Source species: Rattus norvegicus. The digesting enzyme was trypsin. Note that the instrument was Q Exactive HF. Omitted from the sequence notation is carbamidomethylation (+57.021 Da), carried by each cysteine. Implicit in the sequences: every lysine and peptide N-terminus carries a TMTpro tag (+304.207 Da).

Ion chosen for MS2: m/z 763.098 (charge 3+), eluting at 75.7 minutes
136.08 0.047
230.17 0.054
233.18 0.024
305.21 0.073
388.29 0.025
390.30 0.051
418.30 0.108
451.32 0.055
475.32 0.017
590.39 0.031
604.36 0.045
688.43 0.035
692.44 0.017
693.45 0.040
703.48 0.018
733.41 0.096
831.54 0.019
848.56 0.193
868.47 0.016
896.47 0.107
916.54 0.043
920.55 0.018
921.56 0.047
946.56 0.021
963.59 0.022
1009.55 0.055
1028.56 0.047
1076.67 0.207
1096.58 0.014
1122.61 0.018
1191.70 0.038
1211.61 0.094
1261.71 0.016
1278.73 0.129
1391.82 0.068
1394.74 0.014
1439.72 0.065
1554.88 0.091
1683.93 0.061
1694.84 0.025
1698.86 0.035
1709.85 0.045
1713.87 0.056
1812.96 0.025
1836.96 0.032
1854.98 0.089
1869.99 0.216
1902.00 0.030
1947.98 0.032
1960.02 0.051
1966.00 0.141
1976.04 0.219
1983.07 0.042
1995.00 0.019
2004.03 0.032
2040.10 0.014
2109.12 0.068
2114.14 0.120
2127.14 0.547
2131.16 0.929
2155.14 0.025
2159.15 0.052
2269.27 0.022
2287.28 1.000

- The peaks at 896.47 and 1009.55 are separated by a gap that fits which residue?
  The gap amounts to 113.08; the matching residue is leucine or isoleucine (L/I) at residue mass 113.08.

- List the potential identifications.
  1) IGEEYISDLDQLRK: 99%

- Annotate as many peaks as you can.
  2287.28 -> precursor | 1869.99 -> y13 | 1076.67 -> y6 | 848.56 -> y4 | 1278.73 -> y8 | 418.30 -> b1 | 896.47 -> b5 | 733.41 -> b4 | 1211.61 -> b8 | 1554.88 -> y10 | 305.21 -> intact tag | 1391.82 -> y9 | 1439.72 -> b10 | 1683.93 -> y11 | 1009.55 -> b6 | 451.32 -> y1 | 390.30 -> a1 | 136.08 -> Y immonium | 604.36 -> b3 | 1191.70 -> y7 | 1836.96 -> b13 | 590.39 -> y2-17 | 1812.96 -> y12 | 963.59 -> y5 | 946.56 -> y5-17 | 831.54 -> y4-17 | 703.48 -> y3-17 | 475.32 -> b2 | 1261.71 -> y8-17 | 868.47 -> a5 | 1096.58 -> b7

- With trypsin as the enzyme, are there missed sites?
  1 left uncut: after R13.

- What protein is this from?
  Glycogen phosphorylase, muscle form (Pygm, P09812), residues 508 to 521; number of other genes with the same peptide: 1.

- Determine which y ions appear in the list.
  y1, y4, y5, y6, y7, y8, y9, y10, y11, y12 and y13.

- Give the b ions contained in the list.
  b1, b2, b3, b4, b5, b6, b7, b8, b10 and b13.